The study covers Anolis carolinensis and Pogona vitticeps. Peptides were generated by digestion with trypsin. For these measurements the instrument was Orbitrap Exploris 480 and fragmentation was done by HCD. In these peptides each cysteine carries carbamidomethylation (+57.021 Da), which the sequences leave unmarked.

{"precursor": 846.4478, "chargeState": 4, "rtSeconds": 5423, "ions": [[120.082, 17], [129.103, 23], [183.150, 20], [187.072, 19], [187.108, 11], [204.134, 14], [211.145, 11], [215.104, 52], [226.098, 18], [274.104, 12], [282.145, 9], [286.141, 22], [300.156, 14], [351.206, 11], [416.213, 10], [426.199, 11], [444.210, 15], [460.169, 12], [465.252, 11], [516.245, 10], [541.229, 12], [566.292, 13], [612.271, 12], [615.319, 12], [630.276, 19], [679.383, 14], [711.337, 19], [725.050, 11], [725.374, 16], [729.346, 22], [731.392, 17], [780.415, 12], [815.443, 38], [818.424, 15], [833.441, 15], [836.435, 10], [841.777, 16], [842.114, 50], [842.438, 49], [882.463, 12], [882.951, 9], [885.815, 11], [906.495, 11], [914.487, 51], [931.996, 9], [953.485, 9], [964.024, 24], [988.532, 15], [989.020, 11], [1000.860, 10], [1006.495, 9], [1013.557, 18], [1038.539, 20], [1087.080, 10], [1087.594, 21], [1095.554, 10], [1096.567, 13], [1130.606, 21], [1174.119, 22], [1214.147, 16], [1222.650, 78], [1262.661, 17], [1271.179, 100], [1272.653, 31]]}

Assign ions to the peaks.
1271.179 y22++ | 1222.650 y21++ | 215.104 b2 | 914.487 y15++ | 842.438 b9 | 815.443 y21+++ | 964.024 y16++ | 129.103 y1-H2O | 286.141 b3 | 729.346 b8 | 1174.119 y20++ | 1130.606 y19++ | 183.150 int. LP-CO | 711.337 b8-H2O | 187.072 int. DA | 1013.557 y17++ | 120.082 imm(F) | 1262.661 y22-NH3++ | 1214.147 y21-NH3++ | 204.134 y2 | 300.156 int. EGL | 679.383 y6 | 566.292 y5 | 541.229 b6-H2O | 274.104 int. DAS | 615.319 int. PPSSFV | 465.252 y4 | 211.145 int. LP | 187.108 a2 | 906.495 y8 | 725.050 y18+++ | 351.206 y3 | 516.245 int. PPSSF | 1087.080 y18++ | 282.145 int. PPS

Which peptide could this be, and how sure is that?
VDASGEGLLPPSSFVVPFRQQQHQVLTNFGK
Confidence: high

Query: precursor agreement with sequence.
Error in ppm: +4.5 (calculated m/z 846.4440).

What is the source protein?
Procollagen C-endopeptidase enhancer 1 isoform X1 (PCOLCE, A0ABM5EJQ1, Pogona vitticeps), residues 426 to 456.

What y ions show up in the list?
y2, y3, y4, y5, y6, y8, y15, y16, y17, y18, y19, y20, y21 and y22.

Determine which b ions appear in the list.
b2, b3, b8 and b9.